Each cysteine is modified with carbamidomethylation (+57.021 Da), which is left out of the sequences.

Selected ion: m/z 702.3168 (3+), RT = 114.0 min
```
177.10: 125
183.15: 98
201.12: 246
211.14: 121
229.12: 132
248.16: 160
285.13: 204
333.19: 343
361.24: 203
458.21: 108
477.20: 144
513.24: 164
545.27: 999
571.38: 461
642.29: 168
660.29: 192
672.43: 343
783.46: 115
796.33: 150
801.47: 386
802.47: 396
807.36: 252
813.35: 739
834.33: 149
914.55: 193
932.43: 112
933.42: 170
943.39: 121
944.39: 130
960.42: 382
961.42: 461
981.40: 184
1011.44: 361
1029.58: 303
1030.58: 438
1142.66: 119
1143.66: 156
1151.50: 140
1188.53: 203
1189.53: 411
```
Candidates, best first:
* FGAFHCNFLGFFDPDGTR [strong, 90%]
PTMs: only the fixed ones; Elemental formula: C98H129N25O26S; Calculated mass: 2103.9261 Da; Error: +1.2 ppm; Share of listed intensity explained: 28%; Bonds covered: 8 of 17; Order not fixed by the main ion series: F1-N7, P14-D15, G16-R18
Assigned peaks: y3 (333.19); y5 (545.27); y6 (660.29); y7 (807.36); y9 (1011.44); b7 (834.33); b8 (981.40); b10 (1151.50); y6-H2O (642.29); a2 (177.10)
Probably co-isolated: HFLDENGFLDIETPILTK/3 at m/z 701.37, with y2 (248.16); b2 (285.13); y3 (361.24); b4 (513.24); y5 (571.38); y6 (672.43); y7 (801.47); b7 (813.35); y8 (914.55); b8 (960.42); y9 (1029.58); y10 (1142.66); b10 (1188.53)

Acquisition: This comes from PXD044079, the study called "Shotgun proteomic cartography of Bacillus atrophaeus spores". Species sampled: Bacillus atrophaeus ATCC 9372. Experimental condition: strain: ATCC 9372; material: spores; extract: SDS-PAGE single band, trypsin digest. Digestion: trypsin. Measurements were performed with Q Exactive HF as the instrument.